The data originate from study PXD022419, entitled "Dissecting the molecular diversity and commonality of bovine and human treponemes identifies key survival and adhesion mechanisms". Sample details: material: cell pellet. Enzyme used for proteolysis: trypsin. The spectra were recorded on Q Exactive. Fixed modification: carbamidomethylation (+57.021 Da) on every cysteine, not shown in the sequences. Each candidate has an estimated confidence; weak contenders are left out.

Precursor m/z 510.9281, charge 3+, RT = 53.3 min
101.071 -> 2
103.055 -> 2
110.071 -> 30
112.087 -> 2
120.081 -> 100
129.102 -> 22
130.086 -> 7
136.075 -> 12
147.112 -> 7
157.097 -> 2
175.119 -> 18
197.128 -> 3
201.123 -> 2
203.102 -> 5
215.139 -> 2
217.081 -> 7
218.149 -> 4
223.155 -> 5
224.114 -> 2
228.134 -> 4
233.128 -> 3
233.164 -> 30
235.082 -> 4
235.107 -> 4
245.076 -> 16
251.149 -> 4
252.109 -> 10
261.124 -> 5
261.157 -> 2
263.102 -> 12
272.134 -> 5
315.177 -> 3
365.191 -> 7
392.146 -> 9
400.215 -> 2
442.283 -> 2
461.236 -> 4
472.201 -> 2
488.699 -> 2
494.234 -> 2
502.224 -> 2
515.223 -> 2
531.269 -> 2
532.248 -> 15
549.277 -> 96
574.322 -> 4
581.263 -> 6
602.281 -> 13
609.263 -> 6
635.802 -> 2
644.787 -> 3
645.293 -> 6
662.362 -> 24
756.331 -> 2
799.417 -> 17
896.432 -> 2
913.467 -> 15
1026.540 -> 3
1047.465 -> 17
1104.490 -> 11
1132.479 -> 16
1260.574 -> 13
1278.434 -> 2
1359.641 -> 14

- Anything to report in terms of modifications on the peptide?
  Nope.

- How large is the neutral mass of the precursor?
  The expression (m/z − 1.00728) × 3 evaluates to 1529.762 Da.

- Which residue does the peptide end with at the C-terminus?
  Arginine (R).

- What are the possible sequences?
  {"LFDEINHLPYNR": "firm"}

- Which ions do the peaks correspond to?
  110.071  immonium H
112.087  immonium R-NH3
120.081  immonium F
136.075  immonium Y
175.119  y1
217.081  internal DE-CO
223.155  internal HL-CO
224.114  internal NH-CO
228.134  internal IN
233.128  internal PY-CO
233.164  a2
235.107  internal FD-CO
245.076  internal DE
251.149  internal HL
252.109  internal NH
261.124  internal PY
261.157  b2
263.102  internal FD
272.134  y2-NH3
365.191  internal INH
392.146  internal FDE
400.215  y6 2+
472.201  internal DEIN
494.234  internal EINH
531.269  b9-H2O 2+
532.248  y4-NH3
549.277  y4
635.802  y10 2+
662.362  y5
799.417  y6
896.432  y7-NH3
913.467  y7
1026.540  y8